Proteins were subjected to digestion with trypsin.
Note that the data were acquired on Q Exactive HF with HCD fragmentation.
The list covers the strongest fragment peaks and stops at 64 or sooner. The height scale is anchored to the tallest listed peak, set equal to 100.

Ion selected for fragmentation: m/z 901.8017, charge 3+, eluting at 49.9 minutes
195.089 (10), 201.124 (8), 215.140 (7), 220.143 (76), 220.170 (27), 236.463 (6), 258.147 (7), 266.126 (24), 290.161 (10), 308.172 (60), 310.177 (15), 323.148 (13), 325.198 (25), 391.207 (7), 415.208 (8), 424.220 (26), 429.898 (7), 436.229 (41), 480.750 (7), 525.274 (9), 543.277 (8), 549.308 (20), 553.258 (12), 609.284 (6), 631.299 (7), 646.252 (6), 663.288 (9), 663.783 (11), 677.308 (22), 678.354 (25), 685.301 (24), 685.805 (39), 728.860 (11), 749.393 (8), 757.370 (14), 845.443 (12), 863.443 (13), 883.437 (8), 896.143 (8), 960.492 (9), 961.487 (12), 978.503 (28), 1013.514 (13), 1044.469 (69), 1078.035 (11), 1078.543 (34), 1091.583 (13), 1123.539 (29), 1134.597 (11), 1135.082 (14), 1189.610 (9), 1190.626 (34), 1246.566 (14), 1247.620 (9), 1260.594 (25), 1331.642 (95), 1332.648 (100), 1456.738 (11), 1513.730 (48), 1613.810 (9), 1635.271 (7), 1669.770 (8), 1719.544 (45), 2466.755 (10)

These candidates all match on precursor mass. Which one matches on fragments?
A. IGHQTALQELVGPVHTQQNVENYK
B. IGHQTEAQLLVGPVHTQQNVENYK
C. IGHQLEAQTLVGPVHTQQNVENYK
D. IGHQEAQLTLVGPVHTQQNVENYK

Option C.

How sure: very high, 99%
What each peak is:
b(3)	308.172
y(13)	1513.730
b(4)	436.229
y(9)	1123.539
b(9)	978.503
y(3)	424.220
y(10)	1260.594
b(6)	678.354
b(5)	549.308
y(2)	310.177
y(13)^2	757.370
y(18)^2	1013.514
internal GHQ	323.148
b(10)	1091.583
y(15)^2	863.443
b(9)-NH3	961.487
y(4)	553.258
y(20)^2	1134.597
y(19)^2	1078.035
y(12)	1456.738
y(12)^2	728.860
b(3)-H2O	290.161
y(21)-H2O^2	1189.610
b(9)-H2O	960.492
b(7)	749.393
internal GPVH	391.207
b(9)-H2O^2	480.750